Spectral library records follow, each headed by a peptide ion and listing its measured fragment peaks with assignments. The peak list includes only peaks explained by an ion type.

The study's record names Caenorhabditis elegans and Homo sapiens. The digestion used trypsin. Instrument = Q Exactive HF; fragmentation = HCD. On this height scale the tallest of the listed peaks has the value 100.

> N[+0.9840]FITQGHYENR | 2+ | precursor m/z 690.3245
101.072  58.3% = immonium Q
102.055  26.5% = immonium E
110.072  73.1% = immonium H
120.081  59.2% = immonium F
136.076  49.3% = immonium Y
175.119  61.9% = y1
235.108  100.0% = a2
263.103  85.0% = b2
289.162  25.2% = y2
376.188  13.0% = b3
418.199  15.8% = y3
502.730  34.5% = y8²⁺
544.219  18.3% = int HYEN
559.268  14.3% = y9²⁺
564.241  12.5% = y4-NH3
581.269  31.1% = y4
718.327  19.7% = y5
775.349  75.0% = y6
886.393  13.9% = y7-NH3
903.406  33.7% = y7
1004.458  66.7% = y8
1117.543  15.2% = y9
ID confidence: 95%

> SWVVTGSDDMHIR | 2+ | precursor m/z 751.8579
110.072  7.6% = immonium H
158.092  2.5% = y1-NH3
159.092  4.4% = immonium W
175.119  26.8% = y1
246.124  37.0% = a2
274.118  100.0% = b2
288.203  3.3% = y2
373.187  25.4% = b3
516.236  3.4% = y9²⁺
556.302  14.4% = y4
671.331  9.0% = y5
930.411  20.3% = y8
1013.445  2.4% = y9-H2O
1031.459  34.3% = y9
1130.529  22.5% = y10
ID confidence: 99%

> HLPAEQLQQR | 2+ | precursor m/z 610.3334
86.097  7.1% = immonium L/I
101.072  6.0% = immonium Q
102.055  2.2% = immonium E
110.072  36.3% = immonium H
112.087  1.1% = immonium R-NH3
141.102  2.6% = int PA-CO
158.092  1.6% = y1-NH3
169.097  3.1% = int PA
175.119  6.2% = y1
223.155  93.8% = a2
251.150  71.5% = b2
286.150  1.2% = y2-NH3
298.141  2.5% = int PAE
303.178  1.5% = y2
414.211  1.1% = y3-NH3
426.198  3.0% = int PAEQ
431.239  1.9% = y3
485.260  8.3% = y8²⁺
539.285  1.8% = int PAEQL
541.801  1.1% = y9²⁺
544.324  1.9% = y4
667.346  1.6% = int PAEQLQ
672.380  5.4% = y5
801.424  3.5% = y6
872.461  4.4% = y7
952.484  4.2% = y8-NH3
969.513  100.0% = y8
1082.601  3.7% = y9
ID confidence: 99%